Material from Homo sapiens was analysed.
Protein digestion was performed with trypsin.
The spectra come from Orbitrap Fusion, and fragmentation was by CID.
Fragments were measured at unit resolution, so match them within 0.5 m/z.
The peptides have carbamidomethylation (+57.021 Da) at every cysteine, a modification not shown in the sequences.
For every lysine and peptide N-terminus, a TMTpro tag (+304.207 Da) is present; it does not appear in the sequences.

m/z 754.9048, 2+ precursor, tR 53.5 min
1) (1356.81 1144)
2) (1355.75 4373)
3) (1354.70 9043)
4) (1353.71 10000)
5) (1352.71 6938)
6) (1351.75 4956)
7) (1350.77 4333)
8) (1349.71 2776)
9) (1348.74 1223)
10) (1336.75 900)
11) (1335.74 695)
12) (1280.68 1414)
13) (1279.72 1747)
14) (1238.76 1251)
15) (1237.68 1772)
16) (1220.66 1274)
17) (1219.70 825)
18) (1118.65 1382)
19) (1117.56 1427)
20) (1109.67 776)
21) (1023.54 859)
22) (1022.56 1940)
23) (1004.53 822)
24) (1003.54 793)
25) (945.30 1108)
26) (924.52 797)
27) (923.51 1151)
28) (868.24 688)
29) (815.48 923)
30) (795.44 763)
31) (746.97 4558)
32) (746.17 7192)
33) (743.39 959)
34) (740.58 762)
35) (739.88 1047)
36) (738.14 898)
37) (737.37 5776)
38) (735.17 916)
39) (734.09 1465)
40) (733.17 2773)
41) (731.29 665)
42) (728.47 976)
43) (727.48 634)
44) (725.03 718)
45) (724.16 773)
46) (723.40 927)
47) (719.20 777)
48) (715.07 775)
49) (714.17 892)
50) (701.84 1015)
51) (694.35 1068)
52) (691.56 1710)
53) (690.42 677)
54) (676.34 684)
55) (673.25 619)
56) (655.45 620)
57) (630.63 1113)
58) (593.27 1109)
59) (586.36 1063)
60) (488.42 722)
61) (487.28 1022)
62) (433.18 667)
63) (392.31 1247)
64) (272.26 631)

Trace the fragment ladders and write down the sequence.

With a charge of 2+, the precursor at m/z 754.9048 amounts to 1507.795 Da as a neutral molecule.

y ladder, read from the C-terminal end, beginning with water plus a proton (19.018):
y2 272.26: +253.24 = a gap (could be P + R, in either order)
y4 487.28: +215.02 = a gap (could be N + T, or Q + S, in either order)
y5 586.36: +99.08 = V
y7 815.48: +229.12 = a gap (could be D + N, or Q + T, in either order)
y9 1003.54: +188.06 = a gap (could be G + M, or S + T, in either order)
y10 1117.56: +114.02 = N
Subtracting the last y ion from MH+: 391.24 = S with the terminal +304.21

The b ions, taken from the N-terminus, build up from a proton (1.007):
b1 392.31: +391.30 = S with the terminal +304.21
b3 593.27: +200.96 = a gap (could be N + S, in either order)
b4 694.35: +101.08 = T
b5 795.44: +101.09 = T
b6 923.51: +128.07 = Q
b7 1022.56: +99.05 = V
b8 1109.67: +87.11 = S
b9 1237.68: +128.01 = Q
Subtract the last b ion from the whole peptide (MH+, less water): 253.11 = a gap (could be P + R, in either order)

b 593.27 plus y 1003.54 differs from the neutral mass plus two protons by 87.00 = S

Result: SNSTTQVSQ<gap 253.24>, incomplete where a mass is shown.

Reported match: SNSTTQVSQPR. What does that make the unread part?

The gap of 253.24 is PR, calculated 253.154.
Total: 1507.792 Da calculated, 1507.795 Da from the precursor.

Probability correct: 99%
Fragment annotation: 272.26: y2+, 392.31: b1+, 487.28: y4+, 586.36: y5+, 593.27: b3+, 676.34: b4-H2O+, 694.35: b4+, 746.17: prec-H2O++, 795.44: b5+, 815.48: y7+, 923.51: b6+, 924.52: b6+ isotope, 1003.54: y9+, 1004.53: b7-H2O+, 1022.56: b7+, 1023.54: b7+ isotope, 1109.67: b8+, 1117.56: y10+, 1219.70: b9-H2O+, 1220.66: b9-NH3+, 1237.68: b9+, 1238.76: b9+ isotope